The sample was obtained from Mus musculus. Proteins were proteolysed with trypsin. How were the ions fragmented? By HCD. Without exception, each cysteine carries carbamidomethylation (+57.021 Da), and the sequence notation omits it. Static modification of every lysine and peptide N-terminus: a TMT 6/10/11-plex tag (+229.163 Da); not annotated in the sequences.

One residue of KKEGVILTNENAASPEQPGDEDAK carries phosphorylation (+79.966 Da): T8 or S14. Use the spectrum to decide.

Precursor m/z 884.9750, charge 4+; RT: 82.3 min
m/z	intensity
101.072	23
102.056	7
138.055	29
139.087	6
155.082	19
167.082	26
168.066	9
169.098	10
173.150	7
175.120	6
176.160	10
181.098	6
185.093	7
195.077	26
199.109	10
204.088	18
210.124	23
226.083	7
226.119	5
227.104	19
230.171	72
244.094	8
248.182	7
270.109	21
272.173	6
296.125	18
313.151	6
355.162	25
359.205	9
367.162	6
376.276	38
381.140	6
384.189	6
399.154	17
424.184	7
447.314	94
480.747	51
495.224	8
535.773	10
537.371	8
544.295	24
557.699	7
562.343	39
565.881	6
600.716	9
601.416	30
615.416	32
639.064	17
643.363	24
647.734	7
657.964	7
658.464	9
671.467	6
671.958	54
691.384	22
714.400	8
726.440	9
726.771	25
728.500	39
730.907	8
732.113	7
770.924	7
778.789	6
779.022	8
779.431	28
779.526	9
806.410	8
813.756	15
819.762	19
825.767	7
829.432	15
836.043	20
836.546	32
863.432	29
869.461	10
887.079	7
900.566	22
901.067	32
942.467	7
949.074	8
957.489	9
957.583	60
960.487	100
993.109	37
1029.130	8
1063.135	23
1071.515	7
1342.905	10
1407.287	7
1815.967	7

Agreement with b(10)^2 at 900.566, b(11)^2 at 957.583 and b(12)^2 at 993.109 is found for S14 but not for T8. The residue carrying it is S14: KKEGVILTNENAAS[Phospho]PEQPGDEDAK.

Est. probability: 0.99
Fragment matches:
y(1)	376.28
y(2)	447.31
y(3)	562.34
y(4)	691.38
y(5)	806.41
y(6)	863.43
y(7)	960.49
y(7)^2	480.75
b(3)^2	537.37
b(4)^2	565.88
b(5)^2	615.42
b(6)	1342.91
b(6)^2	671.96
b(7)^2	728.50
b(8)^2	779.02
b(9)^2	836.04
b(9)^3	557.70
b(10)^2	900.57
b(10)^3	600.72
b(11)^2	957.58
b(12)^2	993.11
y(7)-18	942.47
y(8)-17	1071.52
y(8)-18^2	535.77
b(11)-17^2	949.07
b(14)-98^2	1063.14
PG internal	155.08
PE-28 internal	199.11
NE-18 internal	226.08
QP internal	226.12
PE internal	227.10
NE internal	244.09
PGD internal	270.11
PEQ internal	355.16
PGDE internal	399.15
Imm-Q	101.07
Imm-E	102.06
intact tag	230.17
b(8)^2 isotope	779.53
b(9)^2 isotope	836.55
b(10)^2 isotope	901.07